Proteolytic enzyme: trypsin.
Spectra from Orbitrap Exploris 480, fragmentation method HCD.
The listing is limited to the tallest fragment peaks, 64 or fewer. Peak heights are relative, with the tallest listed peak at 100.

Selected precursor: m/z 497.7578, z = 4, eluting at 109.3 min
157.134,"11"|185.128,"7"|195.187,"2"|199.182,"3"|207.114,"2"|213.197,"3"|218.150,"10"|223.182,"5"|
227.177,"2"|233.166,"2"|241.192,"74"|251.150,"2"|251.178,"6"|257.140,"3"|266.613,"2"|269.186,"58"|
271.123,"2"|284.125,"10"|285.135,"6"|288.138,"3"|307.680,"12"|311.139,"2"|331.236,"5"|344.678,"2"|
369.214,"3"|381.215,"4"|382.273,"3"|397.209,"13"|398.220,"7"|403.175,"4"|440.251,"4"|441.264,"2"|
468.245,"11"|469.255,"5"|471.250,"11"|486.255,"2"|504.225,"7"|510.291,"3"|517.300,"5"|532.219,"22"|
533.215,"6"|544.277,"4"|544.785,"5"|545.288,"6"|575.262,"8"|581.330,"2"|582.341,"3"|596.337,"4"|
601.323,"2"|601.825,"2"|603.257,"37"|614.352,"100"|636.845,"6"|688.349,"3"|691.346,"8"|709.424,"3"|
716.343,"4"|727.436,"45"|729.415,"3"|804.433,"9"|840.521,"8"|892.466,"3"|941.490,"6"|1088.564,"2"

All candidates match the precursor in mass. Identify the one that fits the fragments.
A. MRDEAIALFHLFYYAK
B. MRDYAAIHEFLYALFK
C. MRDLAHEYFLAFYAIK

The answer is MRDEAIALFHLFYYAK, option A. How many b and y ions match? 16 for A, 1 for B and 3 for C.

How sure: high, 99%
Explained peaks:
y2 218.15
y3 381.22
y4 544.28
y5 691.35
y6 804.43
y7 941.49
y7^2 471.25
y8 1088.56
y8^2 544.79
y9^2 601.32
y10^2 636.85
b3 403.18
b4 532.22
b4^2 266.61
b5 603.26
b6 716.34
b2-NH3 271.12
a4 504.23
a5 575.26
a6 688.35
LFH internal 398.22
ALFH internal 469.26
FHLF internal 545.29
y9^2+i 601.83